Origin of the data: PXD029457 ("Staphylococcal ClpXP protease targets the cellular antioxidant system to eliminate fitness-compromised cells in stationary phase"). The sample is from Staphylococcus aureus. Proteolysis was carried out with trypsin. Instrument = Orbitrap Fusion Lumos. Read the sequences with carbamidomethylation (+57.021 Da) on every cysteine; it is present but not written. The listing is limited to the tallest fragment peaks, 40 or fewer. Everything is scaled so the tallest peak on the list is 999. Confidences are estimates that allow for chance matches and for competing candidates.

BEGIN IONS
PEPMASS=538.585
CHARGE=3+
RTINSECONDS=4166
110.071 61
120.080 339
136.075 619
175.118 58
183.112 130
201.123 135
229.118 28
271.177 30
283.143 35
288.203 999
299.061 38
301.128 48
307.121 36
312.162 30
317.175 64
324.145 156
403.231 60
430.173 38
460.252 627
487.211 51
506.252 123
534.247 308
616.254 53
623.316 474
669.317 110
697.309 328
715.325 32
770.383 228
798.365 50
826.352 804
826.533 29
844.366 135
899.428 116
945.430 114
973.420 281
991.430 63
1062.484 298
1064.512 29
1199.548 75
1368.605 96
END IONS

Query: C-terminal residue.
Arginine [R].

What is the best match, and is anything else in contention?
EVWHYEFYGDLR - 0.99

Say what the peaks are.
ion	m/z
immonium H	110.071
immonium F	120.080
immonium Y	136.075
y1	175.118
a2	201.123
b2	229.118
y2-NH3	271.177
y2	288.203
int(HY)	301.128
y5^2	312.162
int(WH)	324.145
y3	403.231
int(HYE)	430.173
y4	460.252
b7-H2O^2	487.211
b4-H2O	534.247
int(WHYE)	616.254
y5	623.316
b5-H2O	697.309
b5	715.325
y6	770.383
b6-H2O	826.352
b6	844.366
y7	899.428
b7-H2O	973.420
b7	991.430
y8	1062.484
y9	1199.548
y10-NH3	1368.605

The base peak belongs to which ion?
The ion y2 accounts for m/z 288.203: the last 2 residues (LR), charge 1+.